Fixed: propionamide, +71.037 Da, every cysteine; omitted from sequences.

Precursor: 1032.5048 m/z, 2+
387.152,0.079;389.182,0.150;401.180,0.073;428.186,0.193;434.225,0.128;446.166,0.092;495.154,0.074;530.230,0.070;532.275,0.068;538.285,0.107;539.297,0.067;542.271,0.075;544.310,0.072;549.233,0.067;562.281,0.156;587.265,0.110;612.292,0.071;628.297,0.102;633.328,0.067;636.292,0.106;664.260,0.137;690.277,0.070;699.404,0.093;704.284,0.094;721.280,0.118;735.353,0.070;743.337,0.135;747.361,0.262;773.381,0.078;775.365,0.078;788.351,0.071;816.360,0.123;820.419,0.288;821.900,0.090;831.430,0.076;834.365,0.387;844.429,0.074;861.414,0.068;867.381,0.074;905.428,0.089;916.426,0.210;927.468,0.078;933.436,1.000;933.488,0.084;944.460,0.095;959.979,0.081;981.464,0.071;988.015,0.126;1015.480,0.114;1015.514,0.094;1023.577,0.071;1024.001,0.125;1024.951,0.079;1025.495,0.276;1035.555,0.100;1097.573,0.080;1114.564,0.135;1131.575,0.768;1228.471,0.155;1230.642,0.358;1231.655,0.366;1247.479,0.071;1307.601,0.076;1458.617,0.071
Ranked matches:
#1 FASAGDDGIVVVWNAQTGEK | near certain
PTMs: none
Mass error: -0.5 ppm
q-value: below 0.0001
From protein: WD repeat-containing protein 41 (WDR41, Q9HAD4)
Protein's organism: Homo sapiens
Observed mass: 2062.995 Da
Annotated peaks: 434.225 = y4, 549.233 = b6, 562.281 = y5, 633.328 = y6, 664.260 = b7, 721.280 = b8, 747.361 = y7, 816.360 = b9-H2O, 834.365 = b9, 844.429 = y16++, 916.426 = y8-NH3, 933.436 = b10, 1015.480 = y9-NH3, 1024.001 = parent-NH3++, 1114.564 = y10-NH3, 1131.575 = b12, 1230.642 = y11, 1231.655 = y11 M+1

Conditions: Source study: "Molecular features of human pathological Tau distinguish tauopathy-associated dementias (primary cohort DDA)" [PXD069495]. Biological source: Homo sapiens. Protein cleavage by trypsin. Run on timsTOF Pro.